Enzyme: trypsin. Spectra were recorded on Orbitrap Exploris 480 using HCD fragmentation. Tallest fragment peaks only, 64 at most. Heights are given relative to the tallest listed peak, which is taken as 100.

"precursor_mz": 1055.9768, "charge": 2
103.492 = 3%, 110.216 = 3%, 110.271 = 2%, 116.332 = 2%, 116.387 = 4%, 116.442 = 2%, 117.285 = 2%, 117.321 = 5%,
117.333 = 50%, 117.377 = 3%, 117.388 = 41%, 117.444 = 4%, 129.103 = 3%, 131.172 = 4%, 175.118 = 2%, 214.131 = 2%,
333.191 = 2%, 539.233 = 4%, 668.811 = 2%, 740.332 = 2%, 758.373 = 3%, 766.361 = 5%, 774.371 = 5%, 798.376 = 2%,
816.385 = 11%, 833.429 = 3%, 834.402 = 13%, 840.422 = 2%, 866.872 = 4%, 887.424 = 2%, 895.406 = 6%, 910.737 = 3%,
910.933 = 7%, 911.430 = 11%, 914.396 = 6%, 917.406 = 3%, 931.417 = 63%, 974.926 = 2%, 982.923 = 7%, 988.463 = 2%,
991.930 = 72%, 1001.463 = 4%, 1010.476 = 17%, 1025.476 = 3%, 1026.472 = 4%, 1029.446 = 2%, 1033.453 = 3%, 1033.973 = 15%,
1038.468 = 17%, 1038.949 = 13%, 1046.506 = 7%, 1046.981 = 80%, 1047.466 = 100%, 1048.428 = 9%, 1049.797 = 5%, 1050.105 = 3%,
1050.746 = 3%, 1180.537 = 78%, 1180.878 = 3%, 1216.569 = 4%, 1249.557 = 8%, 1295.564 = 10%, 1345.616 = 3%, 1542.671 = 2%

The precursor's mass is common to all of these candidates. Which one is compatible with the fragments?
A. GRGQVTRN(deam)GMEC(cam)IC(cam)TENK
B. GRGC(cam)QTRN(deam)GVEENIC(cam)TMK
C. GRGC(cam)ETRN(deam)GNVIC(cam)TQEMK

Choice B (GRGC(cam)QTRN(deam)GVEENIC(cam)TMK).

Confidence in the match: almost certain, 99%
Identified fragments: y4 539.233, y6 766.361, y7 895.406, y10 1180.537, y11 1295.564, b2 214.131, b7 816.385, b8 931.417, b11 1216.569, b15++ 866.872, b16++ 917.406, b17++ 982.923, y1-H2O 129.103, b7-H2O 798.376, b8-NH3 914.396, precursor-H2O++ 1046.981, precursor-NH3++ 1047.466